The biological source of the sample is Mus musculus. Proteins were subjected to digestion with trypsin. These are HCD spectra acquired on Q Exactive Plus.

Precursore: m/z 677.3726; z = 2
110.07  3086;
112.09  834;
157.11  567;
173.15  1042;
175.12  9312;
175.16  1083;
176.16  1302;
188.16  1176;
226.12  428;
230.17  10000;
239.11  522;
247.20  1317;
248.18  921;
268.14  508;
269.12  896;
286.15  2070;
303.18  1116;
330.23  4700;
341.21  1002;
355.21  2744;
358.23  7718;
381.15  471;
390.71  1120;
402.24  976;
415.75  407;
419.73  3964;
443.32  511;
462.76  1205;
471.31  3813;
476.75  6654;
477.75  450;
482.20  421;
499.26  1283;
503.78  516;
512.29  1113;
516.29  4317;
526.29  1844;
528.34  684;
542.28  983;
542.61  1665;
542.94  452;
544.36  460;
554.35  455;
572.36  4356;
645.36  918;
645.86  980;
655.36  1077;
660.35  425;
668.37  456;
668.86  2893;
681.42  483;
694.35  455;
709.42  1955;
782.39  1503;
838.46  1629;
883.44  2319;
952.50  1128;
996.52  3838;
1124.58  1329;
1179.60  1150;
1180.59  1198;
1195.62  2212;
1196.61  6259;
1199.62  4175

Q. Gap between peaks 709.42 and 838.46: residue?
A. The residue matching the gap of 129.04 is glutamate (E), residue mass 129.04.

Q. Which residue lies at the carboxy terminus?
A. Arginine, R.

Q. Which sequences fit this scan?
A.
#1 (tmt)-QLTHENVQR [0.99]

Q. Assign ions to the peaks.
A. y1 (175.12) | y2 (303.18) | y3 (402.24) | y4 (516.29) | y6 (782.39) | y7 (883.44) | y8 (996.52) | b1 (358.23) | b2 (471.31) | b3 (572.36) | b4 (709.42) | b4++ (355.21) | b5 (838.46) | b5++ (419.73) | b6 (952.50) | b6++ (476.75) | b7++ (526.29) | y1-H2O (157.11) | y2-NH3 (286.15) | y4-NH3 (499.26) | b3-H2O (554.35) | a1 (330.23) | a2 (443.32) | a3 (544.36) | a4 (681.42) | prec-H2O++ (668.37) | prec-NH3++ (668.86) | int. TH (239.11) | int. HEN (381.15) | int. THEN (482.20) | immonium H (110.07) | immonium R-NH3 (112.09) | intact tag (230.17)

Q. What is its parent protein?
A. Splicing factor 3A subunit 3 (Sf3a3, Q9D554), residues 339 to 347.